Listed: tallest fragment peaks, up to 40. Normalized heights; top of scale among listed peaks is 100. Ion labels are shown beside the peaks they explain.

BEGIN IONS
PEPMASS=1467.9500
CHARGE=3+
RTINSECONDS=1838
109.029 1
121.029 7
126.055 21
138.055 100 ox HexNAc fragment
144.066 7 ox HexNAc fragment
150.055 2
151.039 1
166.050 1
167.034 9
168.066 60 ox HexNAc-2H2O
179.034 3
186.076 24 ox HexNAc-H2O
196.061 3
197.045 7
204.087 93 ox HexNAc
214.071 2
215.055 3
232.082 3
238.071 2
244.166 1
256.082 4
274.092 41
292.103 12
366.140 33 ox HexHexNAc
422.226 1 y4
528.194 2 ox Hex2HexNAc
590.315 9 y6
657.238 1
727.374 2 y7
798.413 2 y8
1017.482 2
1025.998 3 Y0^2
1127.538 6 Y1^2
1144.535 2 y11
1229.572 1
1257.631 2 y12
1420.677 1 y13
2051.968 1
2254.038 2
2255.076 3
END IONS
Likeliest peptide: SSLNQTYIC[Carbamidomethyl]SVAHPASSTK with an N-glycan of about 2351 Da, composition not settled
ID confidence: probable, 90%
Measured neutral mass: 4400.828 Da

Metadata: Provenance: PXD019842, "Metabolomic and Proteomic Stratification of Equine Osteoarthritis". The sample under study is from Equus caballus. Conditions of this sample: material: synovial fluid; extract: native (no depletion). The proteins underwent trypsin digestion. Mass spectrometer: Q Exactive.